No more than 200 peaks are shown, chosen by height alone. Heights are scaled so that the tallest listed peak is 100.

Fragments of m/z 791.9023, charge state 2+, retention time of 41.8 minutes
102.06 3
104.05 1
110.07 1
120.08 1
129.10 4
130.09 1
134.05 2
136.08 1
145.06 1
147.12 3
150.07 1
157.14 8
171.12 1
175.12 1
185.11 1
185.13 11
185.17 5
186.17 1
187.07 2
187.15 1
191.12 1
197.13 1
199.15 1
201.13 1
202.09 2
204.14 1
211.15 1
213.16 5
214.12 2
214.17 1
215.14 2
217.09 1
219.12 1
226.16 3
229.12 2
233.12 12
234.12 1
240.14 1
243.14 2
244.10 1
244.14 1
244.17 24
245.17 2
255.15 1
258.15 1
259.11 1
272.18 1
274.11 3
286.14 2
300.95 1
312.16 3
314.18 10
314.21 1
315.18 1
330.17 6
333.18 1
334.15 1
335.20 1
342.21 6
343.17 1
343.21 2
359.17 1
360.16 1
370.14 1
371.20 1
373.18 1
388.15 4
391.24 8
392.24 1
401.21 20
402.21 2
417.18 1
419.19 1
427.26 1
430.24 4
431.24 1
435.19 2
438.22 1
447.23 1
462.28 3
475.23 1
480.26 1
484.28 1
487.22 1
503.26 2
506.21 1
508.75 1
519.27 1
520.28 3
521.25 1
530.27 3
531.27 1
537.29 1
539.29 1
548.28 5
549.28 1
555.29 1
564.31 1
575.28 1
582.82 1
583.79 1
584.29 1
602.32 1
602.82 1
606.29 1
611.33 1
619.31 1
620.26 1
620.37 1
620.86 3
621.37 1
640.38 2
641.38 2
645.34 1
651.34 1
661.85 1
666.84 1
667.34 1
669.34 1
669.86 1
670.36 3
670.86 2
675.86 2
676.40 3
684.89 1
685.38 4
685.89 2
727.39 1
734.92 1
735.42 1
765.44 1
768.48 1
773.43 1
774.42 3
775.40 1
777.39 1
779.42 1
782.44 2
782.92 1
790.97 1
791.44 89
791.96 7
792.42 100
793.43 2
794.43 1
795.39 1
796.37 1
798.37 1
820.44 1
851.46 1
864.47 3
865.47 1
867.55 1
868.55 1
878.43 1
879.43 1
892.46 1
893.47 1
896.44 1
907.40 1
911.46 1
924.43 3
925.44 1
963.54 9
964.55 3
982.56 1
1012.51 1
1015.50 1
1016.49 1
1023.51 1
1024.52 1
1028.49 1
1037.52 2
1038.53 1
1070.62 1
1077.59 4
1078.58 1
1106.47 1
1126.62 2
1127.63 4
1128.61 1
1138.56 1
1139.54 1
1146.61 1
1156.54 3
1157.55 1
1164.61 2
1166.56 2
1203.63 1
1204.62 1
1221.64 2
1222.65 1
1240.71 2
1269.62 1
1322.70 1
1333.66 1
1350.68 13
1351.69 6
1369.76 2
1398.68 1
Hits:
#1 ALELGATHAVNSGEVD: 0.99
Calculated mass: 1581.7635 Da; Explained intensity: 21%; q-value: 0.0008; Protein: Butanediol dehydrogenase (bdhA, A0A1D2L4Z9); Position in protein: 208-223; Organism: Brochothrix thermosphacta; Peptide ends: one end was not made by the enzyme
What each peak is: y1 at 134.05, y2 at 233.12, y4 at 419.19, y5 at 506.21, y6 at 620.26, y10 at 1028.49, y12 at 1156.54, y13 at 1269.62, y14 at 1398.68, b2 at 185.13, b3 at 314.18, b4 at 427.26, b5 at 484.28, b9 at 864.47, b10 at 963.54, b11 at 1077.59, b11++ at 539.29, b12 at 1164.61, b12++ at 582.82, b13 at 1221.64, b13++ at 611.33, b14 at 1350.68, b12-H2O at 1146.61, b13-H2O at 1203.63, b13-NH3 at 1204.62, b13-H2O++ at 602.32, b14-NH3 at 1333.66, b14-H2O++ at 666.84, a2 at 157.14, int NSG at 259.11, int SGE at 274.11, int GEV at 286.14, int ELGA at 371.20, int SGEV at 373.18, int NSGE at 388.15, E immonium at 102.06, H immonium at 110.07, y2 isotope at 234.12, b3 isotope at 315.18, b14-H2O++ isotope at 667.34, b9 isotope at 865.47, b10 isotope at 964.55, b11 isotope at 1078.58, y12 isotope at 1157.55, b13 isotope at 1222.65, b14 isotope at 1351.69

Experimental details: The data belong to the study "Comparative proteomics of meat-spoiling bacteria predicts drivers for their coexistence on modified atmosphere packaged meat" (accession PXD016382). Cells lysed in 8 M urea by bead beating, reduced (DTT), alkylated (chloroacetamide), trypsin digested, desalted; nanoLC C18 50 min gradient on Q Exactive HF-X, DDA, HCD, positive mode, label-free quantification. Sample conditions: material: bacterial cells; medium: meat simulation medium; time: exponential growth phase. For digestion, trypsin was used. The mass spectrometer used was Q Exactive HF-X, with HCD as the fragmentation method.